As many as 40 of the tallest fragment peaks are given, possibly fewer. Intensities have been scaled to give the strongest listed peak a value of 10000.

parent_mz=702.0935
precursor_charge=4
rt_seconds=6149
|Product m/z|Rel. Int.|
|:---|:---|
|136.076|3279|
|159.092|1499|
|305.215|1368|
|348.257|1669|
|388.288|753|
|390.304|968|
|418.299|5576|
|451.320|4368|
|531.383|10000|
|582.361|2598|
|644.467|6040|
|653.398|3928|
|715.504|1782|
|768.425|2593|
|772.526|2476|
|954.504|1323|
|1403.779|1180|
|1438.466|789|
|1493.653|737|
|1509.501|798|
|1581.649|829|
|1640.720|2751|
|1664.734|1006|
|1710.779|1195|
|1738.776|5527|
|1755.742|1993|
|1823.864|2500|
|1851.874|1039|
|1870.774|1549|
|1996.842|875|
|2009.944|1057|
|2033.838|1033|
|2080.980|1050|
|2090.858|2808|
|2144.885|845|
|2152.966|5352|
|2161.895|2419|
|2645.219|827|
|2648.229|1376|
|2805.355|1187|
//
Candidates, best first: not identified
Precursor neutral mass: 2804.345 Da

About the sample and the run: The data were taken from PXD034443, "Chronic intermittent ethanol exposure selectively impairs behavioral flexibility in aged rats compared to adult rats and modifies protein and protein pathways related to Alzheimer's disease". The biological material was derived from Rattus norvegicus. Hippocampus homogenized in 8 M urea/HEPES by sonication, reduced with TCEP, alkylated with iodoacetamide, trypsin digested; TMTpro labelled, fractionated, phosphopeptides enriched for phospho runs; analysed on Q Exactive HF. Cleavage enzyme: trypsin. Data acquired on Q Exactive HF.